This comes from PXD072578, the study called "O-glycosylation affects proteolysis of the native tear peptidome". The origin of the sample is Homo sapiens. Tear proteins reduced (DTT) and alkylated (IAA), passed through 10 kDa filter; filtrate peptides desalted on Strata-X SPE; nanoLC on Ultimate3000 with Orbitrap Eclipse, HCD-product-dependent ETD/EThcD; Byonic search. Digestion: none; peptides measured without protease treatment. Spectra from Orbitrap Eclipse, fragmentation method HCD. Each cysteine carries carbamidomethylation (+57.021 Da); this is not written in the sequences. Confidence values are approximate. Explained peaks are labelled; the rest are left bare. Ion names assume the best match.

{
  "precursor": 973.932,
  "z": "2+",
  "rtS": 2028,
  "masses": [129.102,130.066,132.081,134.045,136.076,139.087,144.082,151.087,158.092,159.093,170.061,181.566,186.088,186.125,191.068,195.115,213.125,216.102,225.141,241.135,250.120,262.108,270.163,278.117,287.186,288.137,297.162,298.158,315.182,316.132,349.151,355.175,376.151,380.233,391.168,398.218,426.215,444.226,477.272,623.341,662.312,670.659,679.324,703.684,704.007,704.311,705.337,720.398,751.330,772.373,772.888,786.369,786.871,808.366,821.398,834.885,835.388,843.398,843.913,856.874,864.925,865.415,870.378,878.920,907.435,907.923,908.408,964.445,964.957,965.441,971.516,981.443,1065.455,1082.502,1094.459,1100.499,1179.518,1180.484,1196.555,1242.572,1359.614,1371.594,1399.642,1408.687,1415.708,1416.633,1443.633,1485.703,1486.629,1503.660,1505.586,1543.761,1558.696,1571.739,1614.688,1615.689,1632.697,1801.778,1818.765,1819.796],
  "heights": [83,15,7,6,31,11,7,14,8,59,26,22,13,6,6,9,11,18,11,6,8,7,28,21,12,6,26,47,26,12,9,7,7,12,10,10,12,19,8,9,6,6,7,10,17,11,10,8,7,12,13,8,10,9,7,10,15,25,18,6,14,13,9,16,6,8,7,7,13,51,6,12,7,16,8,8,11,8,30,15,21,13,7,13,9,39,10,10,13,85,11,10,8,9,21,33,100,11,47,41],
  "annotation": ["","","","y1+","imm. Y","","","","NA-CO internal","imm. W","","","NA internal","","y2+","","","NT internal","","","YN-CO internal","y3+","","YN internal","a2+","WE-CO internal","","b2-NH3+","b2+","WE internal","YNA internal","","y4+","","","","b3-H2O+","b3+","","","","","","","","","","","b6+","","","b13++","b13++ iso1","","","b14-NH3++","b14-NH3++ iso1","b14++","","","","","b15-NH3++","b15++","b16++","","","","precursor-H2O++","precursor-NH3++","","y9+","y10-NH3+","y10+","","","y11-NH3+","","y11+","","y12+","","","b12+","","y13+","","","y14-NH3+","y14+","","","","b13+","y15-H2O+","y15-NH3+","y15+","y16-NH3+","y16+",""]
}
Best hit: KWESGYNTRATNYNAGD
Probability: 99%
Alternatives: -
Formula: C83H119N25O30 | Calculated mass: 1945.8555 Da | Bonds covered: 13 of 16 | From protein: Lysozyme C (LYZ, P61626) | Protein positions: 51-67 | Organism: Homo sapiens | Measured neutral mass: 1945.849 Da